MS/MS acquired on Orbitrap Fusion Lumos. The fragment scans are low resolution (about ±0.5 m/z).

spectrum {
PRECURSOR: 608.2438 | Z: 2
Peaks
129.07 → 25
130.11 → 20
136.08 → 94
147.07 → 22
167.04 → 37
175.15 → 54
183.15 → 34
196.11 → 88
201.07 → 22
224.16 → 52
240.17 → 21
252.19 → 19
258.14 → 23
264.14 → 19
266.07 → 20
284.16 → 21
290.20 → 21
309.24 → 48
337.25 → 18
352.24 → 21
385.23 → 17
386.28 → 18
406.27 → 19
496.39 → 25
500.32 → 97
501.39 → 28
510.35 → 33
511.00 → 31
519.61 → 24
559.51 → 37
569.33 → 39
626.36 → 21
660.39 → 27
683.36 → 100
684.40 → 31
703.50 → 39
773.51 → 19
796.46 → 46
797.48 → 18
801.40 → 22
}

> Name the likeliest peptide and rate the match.
GS[+79.9663]PLNS[+79.9663]PLDR
Conf.: very strong, 99%

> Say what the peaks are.
- 175.15: y1
- 224.16: b3-H3PO4
- 290.20: y2
- 337.25: b4-H3PO4
- 385.23: y3-H2O
- 386.28: y3-NH3
- 496.39: y8²⁺
- 500.32: y4
- 501.39: y4 M+1
- 559.51: precursor-H3PO4²⁺
- 569.33: y5-H3PO4
- 683.36: y6-H3PO4
- 684.40: y6-H3PO4 M+1
- 796.46: y7-H3PO4
- 797.48: y7-H3PO4 M+1

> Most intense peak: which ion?
m/z 683.36 represents y6-H3PO4, namely the last 6 residues (NSPLDR), charge 1+ after loss of phosphoric acid.

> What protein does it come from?
Protein phosphatase 1 regulatory subunit 29 (Elfn2, Q68FM6), residues 670 to 679.

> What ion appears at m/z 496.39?
The ion y8²⁺ accounts for m/z 496.39: the last 8 residues (PLNSPLDR), charge 2+.

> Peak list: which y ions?
y1, y2, y4 and y8.